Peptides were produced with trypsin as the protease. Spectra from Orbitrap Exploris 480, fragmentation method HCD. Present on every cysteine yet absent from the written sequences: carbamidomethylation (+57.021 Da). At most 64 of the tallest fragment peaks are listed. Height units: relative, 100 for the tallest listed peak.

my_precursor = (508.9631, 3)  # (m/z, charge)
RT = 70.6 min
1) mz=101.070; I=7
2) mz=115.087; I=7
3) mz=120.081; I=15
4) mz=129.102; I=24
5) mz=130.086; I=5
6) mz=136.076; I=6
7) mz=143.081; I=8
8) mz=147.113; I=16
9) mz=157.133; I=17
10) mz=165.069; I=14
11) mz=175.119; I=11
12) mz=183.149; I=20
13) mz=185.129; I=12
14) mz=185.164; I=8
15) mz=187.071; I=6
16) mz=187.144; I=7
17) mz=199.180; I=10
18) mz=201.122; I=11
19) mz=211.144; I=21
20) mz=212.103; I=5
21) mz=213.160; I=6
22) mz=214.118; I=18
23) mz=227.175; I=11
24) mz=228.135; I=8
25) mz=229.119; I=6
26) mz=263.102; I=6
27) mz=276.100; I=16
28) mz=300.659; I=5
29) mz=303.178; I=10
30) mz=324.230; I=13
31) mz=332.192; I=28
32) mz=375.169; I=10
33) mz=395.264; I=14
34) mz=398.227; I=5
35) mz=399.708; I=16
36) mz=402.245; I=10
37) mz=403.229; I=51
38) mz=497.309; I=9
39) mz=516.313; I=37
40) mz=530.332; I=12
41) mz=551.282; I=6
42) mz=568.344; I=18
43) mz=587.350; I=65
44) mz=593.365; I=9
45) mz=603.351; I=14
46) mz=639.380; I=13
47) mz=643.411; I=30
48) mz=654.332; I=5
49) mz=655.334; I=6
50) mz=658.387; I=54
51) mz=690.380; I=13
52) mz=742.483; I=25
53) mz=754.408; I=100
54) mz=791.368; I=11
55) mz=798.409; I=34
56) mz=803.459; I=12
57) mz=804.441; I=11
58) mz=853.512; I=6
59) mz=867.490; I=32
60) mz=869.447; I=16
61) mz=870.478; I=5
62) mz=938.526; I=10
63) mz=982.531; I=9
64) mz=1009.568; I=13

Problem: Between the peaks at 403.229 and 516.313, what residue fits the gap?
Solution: Delta = 113.084; match: leucine or isoleucine (L/I) (residue mass 113.084).

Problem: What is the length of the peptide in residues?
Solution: 16 residues.

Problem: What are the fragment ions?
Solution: 147.11 = y1, 332.19 = y3, 403.23 = y4, 516.31 = y5, 587.35 = y6, 658.39 = y7, 497.31 = b5, 568.34 = b6, 639.38 = b7, 754.41 = b8, 867.49 = b9, 938.53 = b10, 1009.57 = b11, 129.10 = y1-H2O, 130.09 = y1-NH3, 690.38 = y15-NH3 2+, 115.09 = AA-CO internal, 143.08 = AA internal, 157.13 = LA-CO internal, 185.13 = LA internal, 187.07 = AD internal, 201.12 = TV internal, 214.12 = AAA internal, 229.12 = DL internal, 101.07 = immonium Q

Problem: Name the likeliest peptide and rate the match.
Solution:
* KPTVAAADLAAIAGQK, probability 0.99

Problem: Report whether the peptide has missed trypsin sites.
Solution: Missed cleavages: none.

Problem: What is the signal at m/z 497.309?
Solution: That's b5 at m/z 497.309, in other words the first 5 residues (KPTVA), charge 1+.

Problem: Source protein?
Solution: Large ribosomal subunit protein uL5 (rplE, Q1MIC9, Rhizobium johnstonii), residues 55 to 70; the same sequence is also encoded elsewhere (other genes: 1).